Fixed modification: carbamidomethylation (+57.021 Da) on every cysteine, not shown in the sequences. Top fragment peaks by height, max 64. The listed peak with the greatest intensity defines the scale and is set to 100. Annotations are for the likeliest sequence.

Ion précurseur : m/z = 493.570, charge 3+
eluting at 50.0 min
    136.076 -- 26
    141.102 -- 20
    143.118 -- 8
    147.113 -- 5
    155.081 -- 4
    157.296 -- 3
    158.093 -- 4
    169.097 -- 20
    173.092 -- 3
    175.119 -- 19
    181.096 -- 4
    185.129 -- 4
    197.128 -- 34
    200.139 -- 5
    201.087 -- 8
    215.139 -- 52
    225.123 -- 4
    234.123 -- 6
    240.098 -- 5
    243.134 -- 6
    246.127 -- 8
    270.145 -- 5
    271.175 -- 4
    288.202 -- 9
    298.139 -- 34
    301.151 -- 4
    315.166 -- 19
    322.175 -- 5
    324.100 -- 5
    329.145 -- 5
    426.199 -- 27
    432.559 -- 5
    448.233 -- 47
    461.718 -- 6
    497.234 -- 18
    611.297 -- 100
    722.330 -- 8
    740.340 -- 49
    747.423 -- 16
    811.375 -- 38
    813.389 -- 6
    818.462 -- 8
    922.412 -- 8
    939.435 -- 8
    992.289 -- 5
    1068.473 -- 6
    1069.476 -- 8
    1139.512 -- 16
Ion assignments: 611.297 y4, 215.139 a2, 740.340 y5, 448.233 y3, 811.375 y6, 298.139 internal-PAE, 426.199 internal-PAEQ, 136.076 imm. Y, 141.102 internal-PA-CO, 169.097 internal-PA, 175.119 y1, 497.234 internal-PAEQA, 1139.512 y9, 288.202 y2, 922.412 y7-NH3, 722.330 b7-NH3, 201.087 internal-AE, 939.435 y7, 1068.473 y8, 243.134 b2, 329.145 internal-AEQ, 322.175 b3-H2O, 324.100 internal-YC, 225.123 b2-H2O, 158.093 y1-NH3, 271.175 y2-NH3, 173.092 internal-AE-CO
Putative peptide: ELPAEQAEYCIR [confident, 99%]
Elemental formula: C63H99N17O22S
Monoisotopic mass: 1477.6871 Da
Explained intensity: 76%
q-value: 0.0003
Species: Mus musculus
Order taken from the database: E1-L2

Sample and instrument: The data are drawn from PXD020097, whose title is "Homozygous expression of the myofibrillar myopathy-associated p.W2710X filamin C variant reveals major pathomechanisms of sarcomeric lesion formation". Sample species: Mus musculus. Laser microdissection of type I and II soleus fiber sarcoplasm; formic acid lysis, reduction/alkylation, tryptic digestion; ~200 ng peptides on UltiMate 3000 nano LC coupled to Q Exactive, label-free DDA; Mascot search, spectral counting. Recorded for this sample: material: soleus muscle fiber sarcoplasm, laser-microdissected; extract: tryptic digest. Protease for the digest: trypsin. Note that the instrument was Q Exactive.